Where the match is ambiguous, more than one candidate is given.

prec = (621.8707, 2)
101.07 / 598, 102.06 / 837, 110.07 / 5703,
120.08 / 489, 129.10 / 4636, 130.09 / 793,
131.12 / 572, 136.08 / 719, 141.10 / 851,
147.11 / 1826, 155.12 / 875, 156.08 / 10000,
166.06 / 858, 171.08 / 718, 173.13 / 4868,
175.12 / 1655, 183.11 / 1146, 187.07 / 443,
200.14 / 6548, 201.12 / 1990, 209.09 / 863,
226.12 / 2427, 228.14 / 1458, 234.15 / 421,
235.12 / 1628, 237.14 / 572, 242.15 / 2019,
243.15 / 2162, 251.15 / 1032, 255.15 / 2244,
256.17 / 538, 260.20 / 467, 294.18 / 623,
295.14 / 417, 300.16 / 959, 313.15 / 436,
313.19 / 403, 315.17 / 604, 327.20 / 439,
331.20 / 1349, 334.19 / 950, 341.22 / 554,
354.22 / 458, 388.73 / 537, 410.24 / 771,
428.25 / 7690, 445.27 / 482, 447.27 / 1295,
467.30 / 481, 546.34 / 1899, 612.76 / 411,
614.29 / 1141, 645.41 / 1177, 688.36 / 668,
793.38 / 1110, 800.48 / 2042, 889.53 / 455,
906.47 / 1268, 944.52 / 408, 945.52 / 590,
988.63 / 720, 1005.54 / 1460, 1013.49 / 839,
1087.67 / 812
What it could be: {"SINKPHVLVVH": 0.99}
Precursor error: +1.9 ppm
Share of listed intensity explained: 40%
Backbone bonds with an ion: 7 of 10
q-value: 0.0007
Taxon: Candida albicans
Observed mass: 1241.727 Da
Specificity: one end was not made by the enzyme
Peak labels:
- 110.07: H immonium
- 156.08: y(1)
- 173.13: a(2)
- 183.11: b(2)-H2O
- 201.12: b(2)
- 237.14: y(2)-H2O
- 255.15: y(2)
- 315.17: b(3)
- 334.19: PHV internal
- 354.22: y(3)
- 388.73: b(7)(2+)
- 445.27: b(8)(2+)
- 447.27: PHVL internal
- 467.30: y(4)
- 546.34: PHVLV internal
- 645.41: PHVLVV internal
- 800.48: y(7)
- 889.53: b(8)
- 1087.67: b(10)

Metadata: The sample comes from Candida albicans. Conditions of this sample: material: isolated mitochondria; extract: FASP trypsin digest. Protease for the digest: trypsin. Setup: LTQ Orbitrap Elite, HCD.